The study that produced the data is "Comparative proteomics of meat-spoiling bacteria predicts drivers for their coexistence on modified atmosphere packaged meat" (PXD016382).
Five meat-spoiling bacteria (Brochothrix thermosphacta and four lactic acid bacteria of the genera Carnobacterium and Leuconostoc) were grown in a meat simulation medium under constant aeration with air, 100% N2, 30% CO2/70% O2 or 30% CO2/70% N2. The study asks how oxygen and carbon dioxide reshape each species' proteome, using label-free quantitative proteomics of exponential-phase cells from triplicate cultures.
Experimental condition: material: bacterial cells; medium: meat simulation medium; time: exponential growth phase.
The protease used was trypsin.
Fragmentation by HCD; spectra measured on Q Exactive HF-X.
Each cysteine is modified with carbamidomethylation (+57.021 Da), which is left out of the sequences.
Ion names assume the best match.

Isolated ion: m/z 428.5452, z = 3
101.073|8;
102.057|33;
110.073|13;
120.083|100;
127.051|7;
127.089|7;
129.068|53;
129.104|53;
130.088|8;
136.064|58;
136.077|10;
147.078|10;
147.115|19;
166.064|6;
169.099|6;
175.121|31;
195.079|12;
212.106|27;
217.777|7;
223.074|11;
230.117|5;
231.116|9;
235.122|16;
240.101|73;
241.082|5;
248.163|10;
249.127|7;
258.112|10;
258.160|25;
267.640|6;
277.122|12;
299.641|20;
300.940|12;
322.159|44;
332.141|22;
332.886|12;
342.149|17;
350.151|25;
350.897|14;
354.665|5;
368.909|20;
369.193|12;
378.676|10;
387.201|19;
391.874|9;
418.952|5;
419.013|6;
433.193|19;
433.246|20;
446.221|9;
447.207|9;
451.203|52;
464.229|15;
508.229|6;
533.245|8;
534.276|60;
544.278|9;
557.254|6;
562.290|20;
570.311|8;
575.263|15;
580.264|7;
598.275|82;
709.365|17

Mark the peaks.
* 147.12 = y1
* 248.16 = y2
* 433.25 = y4
* 562.29 = y5
* 709.37 = y6
* 235.12 = b2
* 350.15 = b3
* 447.21 = b4
* 575.26 = b5
* 129.10 = y1-H2O
* 130.09 = y1-NH3
* 544.28 = y5-H2O
* 332.14 = b3-H2O
* 557.25 = b5-H2O
* 322.16 = a3
* 101.07 = imm Q
* 102.06 = imm E
* 110.07 = imm H
* 120.08 = imm F

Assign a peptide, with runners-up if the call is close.
HPDPQFEGQTK
Estimated confidence: 0.99

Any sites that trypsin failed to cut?
None present.

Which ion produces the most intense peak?
The signal at m/z 120.083 corresponds to imm F, namely the immonium ion of phenylalanine.

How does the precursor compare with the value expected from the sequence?
Compared with the calculated m/z (428.5387), the error amounts to +15.2 ppm.